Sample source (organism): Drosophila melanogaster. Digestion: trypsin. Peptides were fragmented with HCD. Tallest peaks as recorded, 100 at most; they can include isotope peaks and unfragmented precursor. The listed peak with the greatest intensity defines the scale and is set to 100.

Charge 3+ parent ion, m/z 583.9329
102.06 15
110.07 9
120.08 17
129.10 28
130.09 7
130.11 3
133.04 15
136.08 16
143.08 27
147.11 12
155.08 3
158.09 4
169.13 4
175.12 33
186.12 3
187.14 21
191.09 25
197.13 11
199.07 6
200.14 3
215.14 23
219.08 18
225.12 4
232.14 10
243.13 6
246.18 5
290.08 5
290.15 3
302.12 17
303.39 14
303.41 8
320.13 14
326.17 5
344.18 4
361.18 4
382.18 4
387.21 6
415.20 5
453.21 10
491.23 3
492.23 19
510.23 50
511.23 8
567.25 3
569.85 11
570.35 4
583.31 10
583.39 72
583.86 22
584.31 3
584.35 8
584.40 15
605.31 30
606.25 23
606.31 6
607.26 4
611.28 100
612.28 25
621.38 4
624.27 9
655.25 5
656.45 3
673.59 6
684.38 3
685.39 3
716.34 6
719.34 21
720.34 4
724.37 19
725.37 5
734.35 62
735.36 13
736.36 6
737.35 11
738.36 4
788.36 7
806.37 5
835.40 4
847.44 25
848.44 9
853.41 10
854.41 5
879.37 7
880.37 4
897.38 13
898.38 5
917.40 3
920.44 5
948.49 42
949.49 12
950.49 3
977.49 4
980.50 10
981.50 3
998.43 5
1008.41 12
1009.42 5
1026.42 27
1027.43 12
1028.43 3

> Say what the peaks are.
[(175.12, "y1 +R"), (290.15, "y2 +D"), (453.21, "y3 +Y"), (510.23, "y4 +G"), (611.28, "y5 +T"), (724.37, "y6 +I"), (853.41, "y7 +E"), (243.13, "b2 +EL"), (624.27, "b5 +EHD"), (737.35, "b6 +L"), (897.38, "b7 +C[+57.0215]"), (1026.42, "b8 +E"), (158.09, "y1-NH3"), (492.23, "y4-H2O"), (835.40, "y7-H2O"), (225.12, "b2-H2O"), (491.23, "b4-H2O"), (606.25, "b5-H2O"), (719.34, "b6-H2O"), (879.37, "b7-H2O"), (1008.41, "b8-H2O"), (102.06, "a1"), (215.14, "a2"), (344.18, "a3"), (998.43, "a8"), (290.08, "internal C[+57.0215]E"), (110.07, "imm H"), (133.04, "imm C(cam)"), (136.08, "imm Y"), (511.23, "y4 13C"), (607.26, "b5-H2O 13C"), (612.28, "y5 13C"), (720.34, "b6-H2O 13C"), (725.37, "y6 13C"), (738.36, "b6 13C"), (854.41, "y7 13C"), (880.37, "b7-H2O 13C"), (898.38, "b7 13C"), (1009.42, "b8-H2O 13C"), (1027.43, "b8 13C"), (1028.43, "b8 13C2")]

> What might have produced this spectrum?
ELEHDLC[+57.0215]EITGYDR
Posterior probability: 0.99
Another precursor seems to contribute: SMTIEIMEGR [z=2] - b2 219.08, y2 232.14, b3 320.13, y3 361.18, y5 605.31, y6 734.35, y7 847.44, y8 948.49